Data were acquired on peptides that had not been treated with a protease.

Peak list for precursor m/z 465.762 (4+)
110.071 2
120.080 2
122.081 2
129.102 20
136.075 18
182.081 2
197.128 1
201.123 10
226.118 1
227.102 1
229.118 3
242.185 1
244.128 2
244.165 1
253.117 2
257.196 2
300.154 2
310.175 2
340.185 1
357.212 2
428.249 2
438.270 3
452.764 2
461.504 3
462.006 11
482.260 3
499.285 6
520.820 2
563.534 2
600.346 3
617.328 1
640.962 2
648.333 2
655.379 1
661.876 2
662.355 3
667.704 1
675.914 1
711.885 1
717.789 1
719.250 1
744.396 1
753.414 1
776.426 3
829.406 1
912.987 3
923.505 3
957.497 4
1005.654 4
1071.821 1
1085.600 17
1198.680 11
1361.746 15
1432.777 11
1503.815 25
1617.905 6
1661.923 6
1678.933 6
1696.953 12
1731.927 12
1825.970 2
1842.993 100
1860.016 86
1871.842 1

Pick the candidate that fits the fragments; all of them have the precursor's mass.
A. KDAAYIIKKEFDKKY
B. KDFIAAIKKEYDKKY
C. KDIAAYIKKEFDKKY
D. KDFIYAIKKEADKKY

Answer C: KDIAAYIKKEFDKKY. How many b and y ions does each candidate match? 12 for A, 7 for B, 18 for C and 7 for D.

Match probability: 0.99
Annotated peaks: 182.081 -> y1 | 310.175 -> y2 | 438.270 -> y3 | 829.406 -> y6 | 957.497 -> y7 | 1085.600 -> y8 | 1198.680 -> y9 | 1361.746 -> y10 | 1432.777 -> y11 | 1503.815 -> y12 | 1731.927 -> y14 | 244.128 -> b2 | 357.212 -> b3 | 428.249 -> b4 | 499.285 -> b5 | 662.355 -> b6 | 711.885 -> b12^2 | 1678.933 -> b14 | 226.118 -> b2-H2O | 227.102 -> b2-NH3 | 340.185 -> b3-NH3 | 482.260 -> b5-NH3 | 1661.923 -> b14-NH3 | 461.504 -> precursor-NH3^4 | 1860.016 -> precursor | 300.154 -> internal DIA | 120.080 -> imm F | 136.075 -> imm Y